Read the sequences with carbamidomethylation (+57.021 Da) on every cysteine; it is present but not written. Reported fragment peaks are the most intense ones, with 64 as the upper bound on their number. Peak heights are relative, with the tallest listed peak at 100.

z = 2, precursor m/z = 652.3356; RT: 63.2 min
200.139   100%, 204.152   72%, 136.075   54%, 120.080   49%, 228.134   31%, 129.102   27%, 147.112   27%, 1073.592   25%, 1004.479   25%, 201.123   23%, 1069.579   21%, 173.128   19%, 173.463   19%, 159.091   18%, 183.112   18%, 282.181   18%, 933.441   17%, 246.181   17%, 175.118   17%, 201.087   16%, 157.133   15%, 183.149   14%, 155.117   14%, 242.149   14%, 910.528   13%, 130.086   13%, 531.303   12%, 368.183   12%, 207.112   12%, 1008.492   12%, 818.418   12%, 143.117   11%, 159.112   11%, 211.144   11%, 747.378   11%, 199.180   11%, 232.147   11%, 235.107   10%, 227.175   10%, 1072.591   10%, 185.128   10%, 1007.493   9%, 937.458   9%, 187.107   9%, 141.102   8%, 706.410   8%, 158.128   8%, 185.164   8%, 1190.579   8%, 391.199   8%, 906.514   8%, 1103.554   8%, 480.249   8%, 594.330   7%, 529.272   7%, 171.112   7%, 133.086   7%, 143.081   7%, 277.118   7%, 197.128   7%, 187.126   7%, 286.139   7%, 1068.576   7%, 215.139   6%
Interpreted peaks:
175.12 y1 +R
531.30 y4 +WLG
747.38 y6 +TD
818.42 y7 +A
933.44 y8 +D
1004.48 y9 +A
1103.55 y10 +V
1190.58 y11 +S
201.12 b2 +IS
183.11 b2-18
282.18 b3-18
173.13 a2
159.09 imm W
Possible peptides: {"ISVADATDWLGR": "very strong, 99%"}
Molecular formula: C57H90N16O19 | Calculated mass: 1302.6568 Da | Intensity explained: 20% | Bond coverage: 8 of 11

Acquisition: Digestion: trypsin. Fragmentation by HCD; spectra measured on Orbitrap Fusion.